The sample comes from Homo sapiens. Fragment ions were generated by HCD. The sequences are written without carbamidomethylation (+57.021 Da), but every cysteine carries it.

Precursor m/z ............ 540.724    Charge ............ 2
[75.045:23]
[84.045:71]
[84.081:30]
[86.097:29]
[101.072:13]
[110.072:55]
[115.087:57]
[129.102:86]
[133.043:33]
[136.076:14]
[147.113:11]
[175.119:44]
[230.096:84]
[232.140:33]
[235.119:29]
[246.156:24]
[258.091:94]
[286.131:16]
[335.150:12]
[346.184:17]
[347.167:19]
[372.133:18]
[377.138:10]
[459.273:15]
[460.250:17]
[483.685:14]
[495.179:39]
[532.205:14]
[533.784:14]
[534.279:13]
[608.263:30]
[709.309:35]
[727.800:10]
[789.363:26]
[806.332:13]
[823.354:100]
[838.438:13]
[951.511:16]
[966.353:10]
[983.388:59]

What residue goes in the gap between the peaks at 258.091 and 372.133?
The gap is 114.042, which matches asparagine (N), residue mass 114.043.

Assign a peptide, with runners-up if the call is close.
PCNTICCR - near certain

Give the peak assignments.
175.12 y(1), 335.15 y(2), 495.18 y(3), 608.26 y(4), 709.31 y(5), 823.35 y(6), 983.39 y(7), 258.09 b(2), 372.13 b(3), 806.33 y(6)-NH3, 966.35 y(7)-NH3, 483.69 y(7)-NH3++, 230.10 a(2), 532.21 precursor-NH3++, 86.10 imm. L/I, 133.04 imm. C(cam)

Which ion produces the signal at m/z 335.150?
m/z 335.150 is due to y(2), that is, the last 2 residues (CR), charge 1+.